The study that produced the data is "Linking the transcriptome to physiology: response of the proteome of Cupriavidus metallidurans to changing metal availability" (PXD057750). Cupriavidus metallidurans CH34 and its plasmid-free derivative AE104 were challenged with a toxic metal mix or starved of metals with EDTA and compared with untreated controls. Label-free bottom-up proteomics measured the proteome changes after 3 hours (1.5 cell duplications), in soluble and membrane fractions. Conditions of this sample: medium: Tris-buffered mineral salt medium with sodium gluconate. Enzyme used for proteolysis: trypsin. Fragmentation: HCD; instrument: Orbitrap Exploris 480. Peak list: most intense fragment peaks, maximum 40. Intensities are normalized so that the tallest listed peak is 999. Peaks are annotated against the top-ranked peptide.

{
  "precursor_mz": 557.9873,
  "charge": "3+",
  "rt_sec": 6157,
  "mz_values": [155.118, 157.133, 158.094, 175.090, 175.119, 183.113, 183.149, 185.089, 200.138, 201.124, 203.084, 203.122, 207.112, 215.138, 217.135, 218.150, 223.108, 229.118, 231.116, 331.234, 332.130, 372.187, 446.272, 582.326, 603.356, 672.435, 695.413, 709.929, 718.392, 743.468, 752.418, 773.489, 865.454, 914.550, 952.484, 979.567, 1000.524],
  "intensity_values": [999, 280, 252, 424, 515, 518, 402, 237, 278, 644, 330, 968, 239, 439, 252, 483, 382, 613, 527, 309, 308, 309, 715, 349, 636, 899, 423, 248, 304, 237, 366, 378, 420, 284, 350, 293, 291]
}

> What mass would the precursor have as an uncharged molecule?
The calculation (m/z − 1.00728) × 3 returns 1670.940 Da.

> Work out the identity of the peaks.
158.094: y1-NH3, 175.119: y1, 372.187: b3, 446.272: y4, 582.326: b5, 672.435: y6, 695.413: b6, 752.418: b7, 773.489: y7, 1000.524: b9

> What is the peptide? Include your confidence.
1) KDQPIIGM[Oxidation]TLLTGLR 99%

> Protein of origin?
DUF2147 domain-containing protein (Rmet_3075, Q1LIS9), residues 84 to 98.

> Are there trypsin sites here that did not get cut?
1 found, after K1.

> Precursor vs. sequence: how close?
A theoretical m/z of 557.9869 puts the error at +0.7 ppm.

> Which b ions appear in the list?
b3, b5, b6, b7 and b9.